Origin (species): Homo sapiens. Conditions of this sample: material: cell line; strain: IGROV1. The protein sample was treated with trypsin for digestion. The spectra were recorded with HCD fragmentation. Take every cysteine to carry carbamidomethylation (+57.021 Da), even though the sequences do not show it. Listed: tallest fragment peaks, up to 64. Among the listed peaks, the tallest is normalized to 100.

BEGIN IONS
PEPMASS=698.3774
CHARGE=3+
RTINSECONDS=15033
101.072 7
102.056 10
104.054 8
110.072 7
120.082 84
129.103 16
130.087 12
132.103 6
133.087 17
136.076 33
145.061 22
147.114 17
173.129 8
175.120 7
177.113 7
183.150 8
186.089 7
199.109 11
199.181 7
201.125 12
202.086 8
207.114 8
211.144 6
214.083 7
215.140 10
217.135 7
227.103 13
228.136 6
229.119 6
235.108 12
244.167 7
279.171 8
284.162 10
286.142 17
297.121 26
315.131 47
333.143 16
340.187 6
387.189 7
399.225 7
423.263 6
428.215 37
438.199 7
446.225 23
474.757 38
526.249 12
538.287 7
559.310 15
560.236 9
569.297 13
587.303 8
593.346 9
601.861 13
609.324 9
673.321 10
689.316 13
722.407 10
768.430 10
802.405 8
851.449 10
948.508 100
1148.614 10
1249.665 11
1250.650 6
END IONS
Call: (carb)-TSTILGDITSIPELADYIK
Confidence in the match: high
Modifications: carbamylation on the N-terminus
Molecular formula: C93H153N21O33
Precursor mass error: +7.8 ppm
Share of listed intensity explained: 64%
Backbone bonds with an ion: 13 of 18
Protein's organism: Homo sapiens
Residues whose order the peaks leave open: S2-T3, G6-I8, S10-I11, Y17-I18
Ion assignments:
948.508: y8
315.131: b3-H2O
474.757: y8++
428.215: b4-H2O
136.076: imm(Y)
446.225: b4
145.061: b1
286.142: internal-LGD
147.114: y1
333.143: b3
129.103: y1-H2O
559.310: b5
227.103: internal-PE
689.316: internal-PELADY
526.249: internal-PELAD
201.125: internal-SI
130.087: y1-NH3
199.109: internal-PE-CO
1249.665: y11
722.407: y6
851.449: y7
102.056: imm(E)
215.140: internal-TI
1148.614: y10
609.324: y5
183.150: internal-IP-CO
173.129: internal-SI-CO
214.083: b2-H2O
399.225: internal-ILGD
387.189: internal-GDIT
538.287: y4
423.263: y3
211.144: internal-IP
340.187: internal-IPE
229.119: internal-DI